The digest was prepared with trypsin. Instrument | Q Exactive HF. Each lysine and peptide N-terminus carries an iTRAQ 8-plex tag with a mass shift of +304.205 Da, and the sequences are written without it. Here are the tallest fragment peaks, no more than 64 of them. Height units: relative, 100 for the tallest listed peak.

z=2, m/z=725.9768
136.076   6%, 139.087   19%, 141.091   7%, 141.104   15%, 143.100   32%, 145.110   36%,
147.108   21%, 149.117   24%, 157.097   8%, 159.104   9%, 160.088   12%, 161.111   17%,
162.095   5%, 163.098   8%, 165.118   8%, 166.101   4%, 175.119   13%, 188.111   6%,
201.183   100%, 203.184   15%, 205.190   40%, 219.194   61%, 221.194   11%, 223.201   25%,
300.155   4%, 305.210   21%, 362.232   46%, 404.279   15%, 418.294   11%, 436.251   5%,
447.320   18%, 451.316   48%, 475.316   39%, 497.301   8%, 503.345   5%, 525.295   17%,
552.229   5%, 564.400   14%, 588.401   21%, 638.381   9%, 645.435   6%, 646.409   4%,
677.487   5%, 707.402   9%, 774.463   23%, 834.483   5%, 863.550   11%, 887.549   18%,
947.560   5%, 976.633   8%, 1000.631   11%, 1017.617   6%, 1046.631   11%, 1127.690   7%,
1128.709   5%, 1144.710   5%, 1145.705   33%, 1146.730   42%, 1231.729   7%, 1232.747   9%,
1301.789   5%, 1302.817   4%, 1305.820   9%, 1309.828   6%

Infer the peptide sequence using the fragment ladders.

The 2+ precursor at m/z 725.9768 corresponds to a neutral mass of 1449.939 Da.

Reading the y ions from the C-terminus, with water plus a proton (19.018) as the start:
y1 451.316: +432.298 = K(+304.21)
y2 564.400: +113.084 = L/I
y3 677.487: +113.087 = L/I
y(n) 863.550: +186.063 = a gap that could be W, or A + D, or E + G
y(n) 976.633: +113.083 = L/I
Spacing between the final y ion and MH+: 474.31 = a gap that could be A + V, or G + L/I, after taking off the terminal +304.21

b ions read from the N-terminal end; the starting point is a proton (1.007):
b1 362.232: +361.225 = G with the terminal +304.21
b2 475.316: +113.084 = L/I
b3 588.401: +113.085 = L/I
b(n) 774.463: +186.062 = a gap that could be W, or A + D, or E + G
b(n) 887.549: +113.086 = L/I
b(n) 1000.631: +113.082 = L/I
What remains between the final b ion and the whole peptide (MH+, less water)? 432.30 = K(+304.21)

Reading, N- to C-terminus: GLL(186.062 Da)LLK (unresolved stretches are given as masses). L = Leu or Ile.

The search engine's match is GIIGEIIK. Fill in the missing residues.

186.062: GE, 186.064 by calculation
Its calculated mass is 1449.938 Da, and the precursor gives 1449.939.

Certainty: 99%
What each peak is: 300.155: internal IGE, 305.210: whole tag, 362.232: b1, 447.320: a2, 451.316: y1, 475.316: b2, 564.400: y2, 588.401: b3, 677.487: y3, 774.463: b5, 863.550: y5, 887.549: b6, 976.633: y6, 1000.631: b7